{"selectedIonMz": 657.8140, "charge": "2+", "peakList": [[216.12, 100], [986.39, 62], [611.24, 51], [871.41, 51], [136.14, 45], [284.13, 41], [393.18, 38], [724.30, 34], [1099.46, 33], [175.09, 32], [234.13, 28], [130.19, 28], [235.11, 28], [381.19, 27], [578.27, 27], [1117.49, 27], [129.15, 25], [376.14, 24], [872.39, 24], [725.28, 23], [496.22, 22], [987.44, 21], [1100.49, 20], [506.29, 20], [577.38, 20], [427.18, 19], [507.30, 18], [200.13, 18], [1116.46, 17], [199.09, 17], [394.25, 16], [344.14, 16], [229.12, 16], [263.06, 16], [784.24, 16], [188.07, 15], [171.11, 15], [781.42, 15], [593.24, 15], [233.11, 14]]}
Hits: {"TNIDFLDDFSK": 0.99}
Precursor mass error: -0.4 ppm | Intensity explained: 52% | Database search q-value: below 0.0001 | Protein: Uncharacterized protein (Tery_2469, Q111Z5) | Position in protein: 345-355 | Observed mass: 1313.613 Da | Order taken from the database: T1-N2, S10-K11
Matched peaks: y1-H2O 129.15, a2 188.07, b2-NH3 199.09, b2 216.12, y2 234.13, y3 381.19, b4-NH3 427.18, y4 496.22, y5-H2O 593.24, y5 611.24, y6 724.30, y7 871.41, y7 isotope 872.39, y8 986.39, y8 isotope 987.44, y9 1099.46, y9 isotope 1100.49

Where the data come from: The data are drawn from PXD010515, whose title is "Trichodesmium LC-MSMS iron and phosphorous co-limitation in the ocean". This one is from Trichodesmium erythraeum IMS101. Digestion: trypsin. Acquisition instrument: Orbitrap Fusion. Low-resolution MS/MS; allow 0.5 m/z on fragment masses.